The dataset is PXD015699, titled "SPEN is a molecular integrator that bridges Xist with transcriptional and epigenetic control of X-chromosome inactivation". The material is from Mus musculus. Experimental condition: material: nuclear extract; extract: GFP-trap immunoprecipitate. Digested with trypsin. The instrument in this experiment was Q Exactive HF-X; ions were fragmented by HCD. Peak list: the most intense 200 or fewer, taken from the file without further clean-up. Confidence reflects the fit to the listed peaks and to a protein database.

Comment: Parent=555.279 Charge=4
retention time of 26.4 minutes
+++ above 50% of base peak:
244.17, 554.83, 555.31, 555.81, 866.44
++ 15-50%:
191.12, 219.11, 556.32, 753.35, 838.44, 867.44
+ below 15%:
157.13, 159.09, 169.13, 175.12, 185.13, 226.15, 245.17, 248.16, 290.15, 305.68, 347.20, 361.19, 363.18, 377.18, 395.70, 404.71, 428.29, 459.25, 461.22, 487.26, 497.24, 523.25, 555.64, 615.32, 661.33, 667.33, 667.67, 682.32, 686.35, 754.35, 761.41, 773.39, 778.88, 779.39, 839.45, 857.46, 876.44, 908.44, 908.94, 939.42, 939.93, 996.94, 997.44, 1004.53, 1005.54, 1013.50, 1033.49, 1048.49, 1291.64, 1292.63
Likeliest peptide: FAALMQHQATDKDQAGKETK
Conf.: 90%
Alternatives: -
Modified residues: none
Elemental formula: C94H152N28O32S
Theoretical neutral mass: 2217.0848 Da
Bonds covered: 9 of 19
Protein: Lariat debranching enzyme (Dbr1, Q923B1)
Position in protein: 231-250
Species: Mus musculus
Observed mass: 2217.087 Da
Residues the ladder does not order: F1-A2, M5-Q6, H7-Q8, A9-D11, Q14-E18, T19-K20
Annotated peaks: 191.12 a2+ | 219.11 b2+ | 248.16 y2+ | 290.15 b3+ | 667.33 y18+++ | 667.67 y18+++ iso1 | 761.41 y7+ | 778.88 y14++ | 779.39 y14++ iso1 | 876.44 y8+ | 908.44 y16++ | 908.94 y16++ iso1 | 1004.53 y9+ | 1005.54 y9+ iso1 | 1291.64 y12+